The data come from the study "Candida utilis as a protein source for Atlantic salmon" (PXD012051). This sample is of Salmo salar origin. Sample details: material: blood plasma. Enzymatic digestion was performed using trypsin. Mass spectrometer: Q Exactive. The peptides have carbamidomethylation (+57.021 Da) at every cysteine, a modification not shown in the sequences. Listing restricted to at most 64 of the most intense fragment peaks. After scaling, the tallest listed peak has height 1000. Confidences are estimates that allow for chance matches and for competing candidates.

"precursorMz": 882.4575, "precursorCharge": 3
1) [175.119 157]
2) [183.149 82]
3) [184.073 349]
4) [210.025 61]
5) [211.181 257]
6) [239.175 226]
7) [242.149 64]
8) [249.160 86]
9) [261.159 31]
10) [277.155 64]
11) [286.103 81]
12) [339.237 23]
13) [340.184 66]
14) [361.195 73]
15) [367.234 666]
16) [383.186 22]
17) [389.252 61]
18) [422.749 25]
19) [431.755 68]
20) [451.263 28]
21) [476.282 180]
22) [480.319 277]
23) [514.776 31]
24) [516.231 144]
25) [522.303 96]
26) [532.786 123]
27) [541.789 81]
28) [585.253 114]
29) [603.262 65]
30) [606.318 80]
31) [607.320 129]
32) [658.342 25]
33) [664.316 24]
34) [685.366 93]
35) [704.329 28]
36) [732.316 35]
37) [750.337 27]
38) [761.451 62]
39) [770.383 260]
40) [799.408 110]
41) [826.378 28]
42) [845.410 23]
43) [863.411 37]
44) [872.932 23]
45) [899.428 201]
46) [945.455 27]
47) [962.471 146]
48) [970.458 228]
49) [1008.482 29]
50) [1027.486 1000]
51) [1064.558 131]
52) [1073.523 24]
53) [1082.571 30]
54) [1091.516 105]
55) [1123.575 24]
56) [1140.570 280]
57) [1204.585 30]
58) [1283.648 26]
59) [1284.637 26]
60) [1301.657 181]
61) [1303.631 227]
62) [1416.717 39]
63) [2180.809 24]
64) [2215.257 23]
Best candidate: (+26)-LVQLPTTTDSFLYLGAEYMSTIR (fairly high, 90%)
Modifications: an acetaldehyde adduct on the N-terminus
Calculated monoisotopic mass: 2644.3458 Da
Mass error: +1.8 ppm
Intensity explained: 66%
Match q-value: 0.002
Order taken from the database: L1-V2, P5-S10, T21-I22
Assignments: 175.12 = y1 | 211.18 = a2 | 239.18 = b2 | 242.15 = int QL | 249.16 = int LY-CO | 261.16 = int FL | 277.16 = int LY | 339.24 = a3 | 367.23 = b3 | 389.25 = y3 | 476.28 = y4 | 480.32 = b4 | 516.23 = int PTTTD | 603.26 = int PTTTDS | 607.32 = y5 | 761.45 = b7-H2O | 770.38 = y6 | 899.43 = y7 | 970.46 = y8 | 1027.49 = y9 | 1064.56 = b10-H2O | 1082.57 = b10 | 1140.57 = y10 | 1303.63 = y11 | 1416.72 = y12